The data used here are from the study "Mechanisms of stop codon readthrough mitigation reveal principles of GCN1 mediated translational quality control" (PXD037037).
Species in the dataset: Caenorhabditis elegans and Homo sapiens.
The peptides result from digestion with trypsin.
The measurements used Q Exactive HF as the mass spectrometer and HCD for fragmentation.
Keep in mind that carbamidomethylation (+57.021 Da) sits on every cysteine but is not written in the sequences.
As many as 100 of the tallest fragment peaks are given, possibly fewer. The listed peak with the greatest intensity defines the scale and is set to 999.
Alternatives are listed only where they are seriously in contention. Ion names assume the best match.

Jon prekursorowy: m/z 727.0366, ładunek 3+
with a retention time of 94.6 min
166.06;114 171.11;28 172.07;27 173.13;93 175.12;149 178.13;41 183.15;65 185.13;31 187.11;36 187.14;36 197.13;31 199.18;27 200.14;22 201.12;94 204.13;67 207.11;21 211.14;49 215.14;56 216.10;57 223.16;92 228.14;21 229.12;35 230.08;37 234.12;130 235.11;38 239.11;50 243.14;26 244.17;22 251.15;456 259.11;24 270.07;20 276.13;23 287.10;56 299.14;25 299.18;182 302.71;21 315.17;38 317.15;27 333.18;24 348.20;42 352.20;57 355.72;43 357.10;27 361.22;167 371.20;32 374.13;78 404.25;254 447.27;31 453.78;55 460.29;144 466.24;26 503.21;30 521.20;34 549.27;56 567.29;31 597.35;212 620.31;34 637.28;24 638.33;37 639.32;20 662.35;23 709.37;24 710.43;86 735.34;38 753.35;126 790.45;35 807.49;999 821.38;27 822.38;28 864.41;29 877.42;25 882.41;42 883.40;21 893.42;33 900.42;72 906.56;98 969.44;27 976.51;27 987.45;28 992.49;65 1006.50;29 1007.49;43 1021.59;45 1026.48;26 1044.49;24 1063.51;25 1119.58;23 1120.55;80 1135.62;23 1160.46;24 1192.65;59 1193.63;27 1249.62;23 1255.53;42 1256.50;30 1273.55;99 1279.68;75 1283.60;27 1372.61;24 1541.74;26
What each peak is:
172.07  int. GN
175.12  y(1)
183.15  int. PL-CO
187.11  int. VS
197.13  int. VP
207.11  int. FS-CO
211.14  int. PL
216.10  int. TN
223.16  a(2)
230.08  int. ND
235.11  int. FS
239.11  int. HT
251.15  b(2)
259.11  int. SGN
287.10  int. GND
299.14  int. TNT-H2O
299.18  y(5)^2
317.15  int. TNT
348.20  int. PLH
352.20  b(3)
355.72  y(6)^2
361.22  y(3)
374.13  int. SGND
404.25  y(7)^2
447.27  int. VPLH
453.78  y(8)^2
460.29  y(4)
466.24  b(4)
549.27  b(5)-H2O
567.29  b(5)
597.35  y(5)
620.31  b(6)-H2O
637.28  b(12)^2
638.33  b(6)
710.43  y(6)
735.34  b(14)^2
753.35  b(7)
790.45  y(7)-NH3
807.49  y(7)
882.41  b(8)-H2O
883.40  b(8)-NH3
900.42  b(8)
906.56  y(8)
969.44  b(9)-H2O
987.45  b(9)
1021.59  y(9)
1044.49  b(10)
1135.62  y(10)
1192.65  y(11)
1255.53  b(12)-H2O
1273.55  b(12)
1279.68  y(12)
1372.61  b(13)
Leading candidate: LHTNTADFSGNDVPLHVSVR, confident
Modified residues: none
Chemical formula: C94H147N29O31
Error: +2.8 ppm
Explained intensity: 72%
Bonds covered: 17 of 19
Neutral mass: 2178.088 Da
Stretches of unproven order: L1-H2, S18-V19